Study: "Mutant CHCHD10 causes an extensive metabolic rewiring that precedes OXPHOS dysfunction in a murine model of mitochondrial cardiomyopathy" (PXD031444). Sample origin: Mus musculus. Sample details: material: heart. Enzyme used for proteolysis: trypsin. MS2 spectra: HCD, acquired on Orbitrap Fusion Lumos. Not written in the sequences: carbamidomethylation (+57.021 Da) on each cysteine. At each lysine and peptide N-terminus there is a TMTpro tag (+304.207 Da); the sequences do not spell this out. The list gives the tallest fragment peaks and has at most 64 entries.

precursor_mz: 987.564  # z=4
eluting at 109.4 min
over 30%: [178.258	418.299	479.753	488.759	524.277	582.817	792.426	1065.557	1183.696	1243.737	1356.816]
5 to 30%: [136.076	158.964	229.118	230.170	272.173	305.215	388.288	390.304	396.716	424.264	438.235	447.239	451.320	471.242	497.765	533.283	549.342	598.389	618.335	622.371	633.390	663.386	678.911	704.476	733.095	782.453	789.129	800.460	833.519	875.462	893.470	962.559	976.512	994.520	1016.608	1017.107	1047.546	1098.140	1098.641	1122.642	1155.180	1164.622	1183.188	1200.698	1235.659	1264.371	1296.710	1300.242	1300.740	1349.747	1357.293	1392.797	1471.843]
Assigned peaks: 272.17 y2, 704.48 y3, 833.52 y4, 962.56 y5, 1243.74 y8, 622.37 y8^2, 1356.82 y9, 678.91 y9^2, 1471.84 y10, 800.46 y11^2, 1016.61 y12^2, 1098.14 y13^2, 1183.19 y15^2, 789.13 y15^3, 1300.24 y17^2, 418.30 b1, 549.34 b2, 663.39 b3, 792.43 b4, 893.47 b5, 994.52 b6, 1065.56 b7, 1164.62 b8, 1235.66 b9, 875.46 b5-18, 976.51 b6-18, 1047.55 b7-18, 390.30 a1, 229.12 int(DL), 136.08 immonium Y, 305.22 intact tag, 1017.11 y12^2 isotope, 1098.64 y13^2 isotope, 1183.70 y15^2 isotope, 1300.74 y17^2 isotope
Sequence: LMNETTAVALAYGIYKQDLPALEEKPR [0.99]
Molecular formula: C160[13C]21H295N37[15N]6O51S; Calculated monoisotopic mass: 3946.2059 Da; Share of listed intensity explained: 52%; Bonds covered: 21 of 26; Protein match: Heat shock 70 kDa protein 4 (Hspa4, Q61316); Protein positions: 170-196; Measured neutral mass: 3946.227 Da; Residues whose order the peaks leave open: A11-Y12, G13-I14, P20-L22, P26-R27